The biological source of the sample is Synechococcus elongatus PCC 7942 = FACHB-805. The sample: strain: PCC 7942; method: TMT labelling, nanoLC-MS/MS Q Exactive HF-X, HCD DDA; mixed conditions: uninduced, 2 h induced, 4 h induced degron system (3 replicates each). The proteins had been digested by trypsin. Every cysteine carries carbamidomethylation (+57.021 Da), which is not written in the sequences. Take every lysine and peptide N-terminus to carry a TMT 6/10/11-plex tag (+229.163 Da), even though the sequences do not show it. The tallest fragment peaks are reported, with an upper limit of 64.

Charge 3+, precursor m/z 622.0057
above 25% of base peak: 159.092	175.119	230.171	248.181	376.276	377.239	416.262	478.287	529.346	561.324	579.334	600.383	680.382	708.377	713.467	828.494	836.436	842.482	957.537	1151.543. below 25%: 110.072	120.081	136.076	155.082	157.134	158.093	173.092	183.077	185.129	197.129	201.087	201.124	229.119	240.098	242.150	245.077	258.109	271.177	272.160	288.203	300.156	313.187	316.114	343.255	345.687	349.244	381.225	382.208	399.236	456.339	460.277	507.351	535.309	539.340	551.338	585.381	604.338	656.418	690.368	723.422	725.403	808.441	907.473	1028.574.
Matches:
#1 FTTEQAEDLAIQLR (very strong)
Theoretical neutral mass: 1862.9941 Da; Bonds covered: 13 of 13; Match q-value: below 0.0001; Measured neutral mass: 1862.995 Da; Order not fixed by the main ion series: none
Assignments: 708.377 = b4, 600.383 = y5, 230.171 = cleaved tag, 579.334 = b3, 529.346 = y4, 175.119 = y1, 713.467 = y6, 828.494 = y7, 836.436 = b5, 561.324 = b3-18, 478.287 = b2, 416.262 = y3, 957.537 = y8, 377.239 = b1, 1151.543 = b8, 680.382 = a4, 1028.574 = y9, 158.093 = y1-17, 288.203 = y2, 201.087 = int AE, 201.124 = int DL-28, 907.473 = b6, 120.081 = immonium F, 240.098 = int EQ-18, 242.150 = int IQ, 245.077 = int ED, 316.114 = int AED, 300.156 = int DLA, 808.441 = a5, 271.177 = y2-17, 157.134 = int LA-28, 313.187 = int AIQ, 229.119 = int DL, 173.092 = int AE-28, 185.129 = int LA, 399.236 = y3-17, 349.244 = a1, 551.338 = a3, 460.277 = b2-18, 183.077 = int AE-18, 690.368 = b4-18, 258.109 = int EQ